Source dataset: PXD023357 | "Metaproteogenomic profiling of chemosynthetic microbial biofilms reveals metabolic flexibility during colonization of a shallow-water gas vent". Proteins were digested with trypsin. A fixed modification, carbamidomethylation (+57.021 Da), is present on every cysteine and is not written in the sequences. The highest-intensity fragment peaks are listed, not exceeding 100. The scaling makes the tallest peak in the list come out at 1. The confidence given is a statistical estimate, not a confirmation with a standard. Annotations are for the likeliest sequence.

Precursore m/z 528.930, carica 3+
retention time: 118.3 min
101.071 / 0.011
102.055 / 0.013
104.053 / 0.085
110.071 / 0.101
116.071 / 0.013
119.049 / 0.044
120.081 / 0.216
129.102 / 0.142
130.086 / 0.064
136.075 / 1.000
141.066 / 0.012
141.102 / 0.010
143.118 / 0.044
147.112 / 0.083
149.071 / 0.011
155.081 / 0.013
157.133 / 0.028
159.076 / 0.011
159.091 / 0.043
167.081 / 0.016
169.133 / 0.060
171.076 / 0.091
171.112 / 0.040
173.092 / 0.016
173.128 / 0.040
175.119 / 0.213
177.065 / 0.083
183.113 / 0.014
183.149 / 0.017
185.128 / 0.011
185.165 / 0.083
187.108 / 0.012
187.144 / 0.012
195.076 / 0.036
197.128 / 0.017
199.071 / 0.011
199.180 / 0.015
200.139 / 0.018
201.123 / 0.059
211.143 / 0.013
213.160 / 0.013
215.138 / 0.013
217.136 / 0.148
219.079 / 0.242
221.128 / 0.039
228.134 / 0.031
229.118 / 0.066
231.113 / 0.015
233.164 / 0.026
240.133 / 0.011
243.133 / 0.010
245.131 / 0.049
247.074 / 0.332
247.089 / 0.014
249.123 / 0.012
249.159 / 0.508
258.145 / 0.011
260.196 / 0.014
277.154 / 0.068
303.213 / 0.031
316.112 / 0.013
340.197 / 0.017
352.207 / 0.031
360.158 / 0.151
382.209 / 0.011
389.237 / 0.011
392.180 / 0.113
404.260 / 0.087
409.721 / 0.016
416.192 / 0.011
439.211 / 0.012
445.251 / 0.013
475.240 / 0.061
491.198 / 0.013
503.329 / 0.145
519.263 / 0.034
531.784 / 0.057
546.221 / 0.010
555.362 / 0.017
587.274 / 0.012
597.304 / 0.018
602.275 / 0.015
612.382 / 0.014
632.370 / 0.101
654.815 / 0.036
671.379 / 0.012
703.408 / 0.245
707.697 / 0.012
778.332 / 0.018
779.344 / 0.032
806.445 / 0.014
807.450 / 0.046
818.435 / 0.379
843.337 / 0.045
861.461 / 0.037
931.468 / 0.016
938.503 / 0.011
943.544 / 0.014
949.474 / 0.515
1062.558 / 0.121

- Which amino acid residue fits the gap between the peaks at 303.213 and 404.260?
  They sit 101.047 apart, and that matches threonine (T) (residue mass 101.048).

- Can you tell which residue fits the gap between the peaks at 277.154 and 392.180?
  The gap amounts to 115.026; the matching residue is aspartate (D) at residue mass 115.027.

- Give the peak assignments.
  175.119 is y1; 303.213 is y2; 404.260 is y3; 503.329 is y4; 632.370 is y5; 703.408 is y6; 352.207 is y6++; 818.435 is y7; 409.721 is y7++; 949.474 is y8; 475.240 is y8++; 1062.558 is y9; 531.784 is y9++; 597.304 is y10++; 654.815 is y11++; 277.154 is b2; 392.180 is b3; 931.468 is y8-H2O; 249.159 is a2; 173.128 is int VT-CO; 183.113 is int VT-H2O; 201.123 is int VT; 217.136 is int MI-CO; 219.079 is int DM-CO; 229.118 is int LD; 245.131 is int MI; 247.074 is int DM; 316.112 is int DAE; 360.158 is int LDM; 491.198 is int DMIM; 102.055 is imm. E; 104.053 is imm. M; 136.075 is imm. Y

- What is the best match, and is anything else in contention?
  YLDMIMDAEVTKR
How sure: firm, 99%

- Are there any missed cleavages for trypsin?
  Missed sites: 1, after K12.

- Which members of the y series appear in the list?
  y1, y2, y3, y4, y5, y6, y7, y8, y9, y10 and y11.